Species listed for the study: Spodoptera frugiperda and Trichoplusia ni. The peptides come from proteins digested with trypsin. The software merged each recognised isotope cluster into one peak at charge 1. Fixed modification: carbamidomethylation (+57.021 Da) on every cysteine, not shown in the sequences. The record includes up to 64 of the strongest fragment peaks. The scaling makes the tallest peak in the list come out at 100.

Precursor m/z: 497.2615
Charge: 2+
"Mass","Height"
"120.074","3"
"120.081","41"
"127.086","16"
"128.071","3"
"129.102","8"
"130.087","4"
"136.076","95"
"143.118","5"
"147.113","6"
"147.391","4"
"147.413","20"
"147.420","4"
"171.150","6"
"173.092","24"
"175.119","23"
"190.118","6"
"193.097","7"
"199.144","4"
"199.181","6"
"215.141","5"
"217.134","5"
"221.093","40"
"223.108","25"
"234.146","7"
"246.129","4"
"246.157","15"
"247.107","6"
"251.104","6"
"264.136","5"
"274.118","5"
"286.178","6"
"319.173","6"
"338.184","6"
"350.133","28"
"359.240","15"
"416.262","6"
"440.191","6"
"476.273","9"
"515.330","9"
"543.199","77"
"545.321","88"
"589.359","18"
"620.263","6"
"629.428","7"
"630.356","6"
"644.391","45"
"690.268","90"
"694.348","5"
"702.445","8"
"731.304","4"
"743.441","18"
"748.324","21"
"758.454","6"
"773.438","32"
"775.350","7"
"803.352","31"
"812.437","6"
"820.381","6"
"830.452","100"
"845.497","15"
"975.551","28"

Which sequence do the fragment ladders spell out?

The precursor appears at m/z 497.2615 with charge 2+; its neutral mass is 992.508 Da.

Reading from the C-terminal end, the y series starts at water plus a proton (19.018):
y1 175.119: +156.101 = R
y2 246.157: +71.038 = A
y3 359.240: +113.083 = L/I
y4 545.321: +186.081 = W
y5 644.391: +99.070 = V
y6 773.438: +129.047 = E
y7 830.452: +57.014 = G
Step from the last y ion to MH+: 163.06 = Y

b ions read from the N-terminal end; the starting point is a proton (1.007):
b2 221.093: +220.086 = a mass that would fit G + Y
b3 350.133: +129.040 = E

matched_peptide = YGEVWLAR; calculated_mass = 992.508 Da. The steps do not tell L from I, so the letters chosen there are not shown by the ladders.

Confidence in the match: 0.99
Assigned peaks: 136.076 is immonium Y; 175.119 is y1; 193.097 is a2; 221.093 is b2; 246.157 is y2; 350.133 is b3; 359.240 is y3; 545.321 is y4; 644.391 is y5; 773.438 is y6; 812.437 is y7-H2O; 830.452 is y7